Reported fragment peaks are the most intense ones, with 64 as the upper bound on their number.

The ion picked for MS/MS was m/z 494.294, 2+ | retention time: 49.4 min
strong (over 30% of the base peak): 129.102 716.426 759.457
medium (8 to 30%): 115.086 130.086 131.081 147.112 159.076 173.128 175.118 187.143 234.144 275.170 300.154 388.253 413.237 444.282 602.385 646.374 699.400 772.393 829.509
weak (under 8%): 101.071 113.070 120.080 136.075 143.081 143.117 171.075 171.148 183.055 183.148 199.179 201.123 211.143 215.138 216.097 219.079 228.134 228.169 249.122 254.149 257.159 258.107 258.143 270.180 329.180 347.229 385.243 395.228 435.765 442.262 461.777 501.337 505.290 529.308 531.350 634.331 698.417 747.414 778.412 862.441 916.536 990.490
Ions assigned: 129.102: y1-H2O, 716.426: y6, 147.112: y1, 159.076: b2, 602.385: y5, 130.086: y1-NH3, 829.509: y7, 699.400: y6-NH3, 131.081: a2, 388.253: y3, 275.170: y2, 258.143: y2-NH3, 501.337: y4, 329.180: int. INT, 254.149: b3-H2O, 698.417: y6-H2O, 257.159: y2-H2O, 442.262: int. INTL, 101.071: Q immonium, 916.536: y8
Candidate peptides:
1. ASINTLLQK, almost certain
PTMs: none
Molecular formula: C43H78N12O14
Calculated monoisotopic mass: 986.5760 Da
Species: Vibrio cholerae

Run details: This one is from Vibrio cholerae O1 biovar El Tor str. N16961. Co-immunoprecipitation proteomics to identify proteins binding the small protein VcdP in Vibrio cholerae. Wild-type cells carrying an empty vector control or a SPA-tagged VcdP over-expression plasmid were pulled down with anti-FLAG antibody, in three replicates each. Sample conditions: material: cell lysate immunoprecipitate; genotype: wild type with SPA-tagged vcdP over-expression plasmid; treatment: anti-FLAG pull-down; medium: LB; time: mid-log phase. Digestion enzyme: trypsin. Run on Q Exactive Plus, fragmented with HCD.